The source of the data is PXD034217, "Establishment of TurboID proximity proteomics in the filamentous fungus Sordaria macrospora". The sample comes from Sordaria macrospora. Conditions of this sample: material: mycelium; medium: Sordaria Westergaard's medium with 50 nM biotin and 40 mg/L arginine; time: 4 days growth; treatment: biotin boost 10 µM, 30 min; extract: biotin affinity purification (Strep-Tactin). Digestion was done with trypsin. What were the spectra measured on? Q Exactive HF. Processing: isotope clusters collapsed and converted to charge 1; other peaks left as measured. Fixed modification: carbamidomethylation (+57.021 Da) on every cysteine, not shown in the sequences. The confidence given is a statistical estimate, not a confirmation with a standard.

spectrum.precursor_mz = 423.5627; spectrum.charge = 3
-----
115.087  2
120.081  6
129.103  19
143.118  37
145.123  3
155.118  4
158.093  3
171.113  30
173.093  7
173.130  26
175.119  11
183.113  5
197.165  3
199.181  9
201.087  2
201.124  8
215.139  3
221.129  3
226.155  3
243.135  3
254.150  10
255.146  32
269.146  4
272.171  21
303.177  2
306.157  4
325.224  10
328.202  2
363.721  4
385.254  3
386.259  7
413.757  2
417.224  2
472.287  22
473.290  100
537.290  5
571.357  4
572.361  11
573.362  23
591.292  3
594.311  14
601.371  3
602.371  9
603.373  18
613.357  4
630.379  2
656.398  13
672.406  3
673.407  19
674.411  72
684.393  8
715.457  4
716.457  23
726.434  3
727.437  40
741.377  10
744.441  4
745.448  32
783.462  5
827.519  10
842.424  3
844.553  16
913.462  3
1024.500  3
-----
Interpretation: ILEATFGPHQR (confidence 90%)
PTMs: none | Elemental formula: C57H89N17O16 | Calculated monoisotopic mass: 1267.6673 Da | Mass error: -0.8 ppm | Backbone bonds with an ion: 7 of 10 | From protein: Uncharacterized protein (SMACR_08935, A0A8S8ZPW9)
Matched peaks: 120.081: imm F; 158.093: y1-17; 175.119: y1; 199.181: a2; 269.146: y4^2; 303.177: y2; 537.290: y4; 594.311: y5; 741.377: y6; 842.424: y7; 913.462: y8; 1024.500: y9-18